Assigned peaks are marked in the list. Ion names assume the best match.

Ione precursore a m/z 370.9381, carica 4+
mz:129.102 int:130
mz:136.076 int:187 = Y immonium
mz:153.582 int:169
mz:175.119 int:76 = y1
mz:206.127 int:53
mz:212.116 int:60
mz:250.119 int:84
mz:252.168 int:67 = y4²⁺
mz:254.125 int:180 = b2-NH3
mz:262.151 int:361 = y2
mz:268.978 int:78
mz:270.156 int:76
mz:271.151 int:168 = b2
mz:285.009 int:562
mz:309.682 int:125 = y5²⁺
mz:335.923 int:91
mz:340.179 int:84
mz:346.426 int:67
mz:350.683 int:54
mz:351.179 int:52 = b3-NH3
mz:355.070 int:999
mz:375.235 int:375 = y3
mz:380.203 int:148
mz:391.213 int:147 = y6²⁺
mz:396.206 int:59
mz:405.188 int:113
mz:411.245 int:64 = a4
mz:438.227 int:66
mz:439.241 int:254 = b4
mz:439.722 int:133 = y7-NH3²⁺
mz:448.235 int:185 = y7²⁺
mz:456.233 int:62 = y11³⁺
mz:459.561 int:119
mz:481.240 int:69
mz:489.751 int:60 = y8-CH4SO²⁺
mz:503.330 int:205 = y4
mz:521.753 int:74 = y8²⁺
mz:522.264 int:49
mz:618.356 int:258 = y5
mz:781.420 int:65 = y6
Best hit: NRPAM[+15.9949]NYDKLSR (confident, 99%)
Mods: oxidation on M5 | Molecular formula: C61H101N21O20S | Monoisotopic mass: 1479.7252 Da | Cleavages seen: 10 of 11 | Residues the ladder does not order: P3-A4

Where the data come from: Origin (species): Homo sapiens. The protease here was trypsin. Fragmentation | HCD.